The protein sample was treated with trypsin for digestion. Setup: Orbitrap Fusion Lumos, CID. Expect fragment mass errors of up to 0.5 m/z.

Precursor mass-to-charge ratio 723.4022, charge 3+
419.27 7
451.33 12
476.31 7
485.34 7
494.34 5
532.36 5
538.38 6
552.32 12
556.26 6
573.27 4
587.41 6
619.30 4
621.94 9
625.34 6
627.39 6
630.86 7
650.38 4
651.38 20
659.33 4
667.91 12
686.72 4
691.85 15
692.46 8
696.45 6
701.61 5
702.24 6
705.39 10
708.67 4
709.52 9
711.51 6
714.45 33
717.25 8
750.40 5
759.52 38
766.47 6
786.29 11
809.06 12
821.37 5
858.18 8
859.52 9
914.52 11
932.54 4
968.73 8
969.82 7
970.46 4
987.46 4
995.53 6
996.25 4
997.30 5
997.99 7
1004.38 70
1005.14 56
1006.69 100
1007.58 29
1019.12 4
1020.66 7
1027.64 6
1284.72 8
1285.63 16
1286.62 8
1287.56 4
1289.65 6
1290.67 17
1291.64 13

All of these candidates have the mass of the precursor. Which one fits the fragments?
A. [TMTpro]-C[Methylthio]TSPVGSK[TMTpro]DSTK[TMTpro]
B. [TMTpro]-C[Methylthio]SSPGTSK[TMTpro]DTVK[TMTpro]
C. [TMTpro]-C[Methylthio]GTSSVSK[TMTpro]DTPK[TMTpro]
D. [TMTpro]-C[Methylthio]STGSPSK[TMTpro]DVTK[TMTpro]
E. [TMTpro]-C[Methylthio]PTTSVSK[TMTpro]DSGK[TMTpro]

D

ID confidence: secure, 99%
Matched peaks: 451.33 [y1], 552.32 [y2], 651.38 [y3], 691.85 [y7 2+], 759.52 [b9 2+], 766.47 [y4], 786.29 [b5], 809.06 [b10 2+], 858.18 [y11 2+], 859.52 [b11 2+], 970.46 [b7], 1285.63 [y6], 1286.62 [y6 M+1]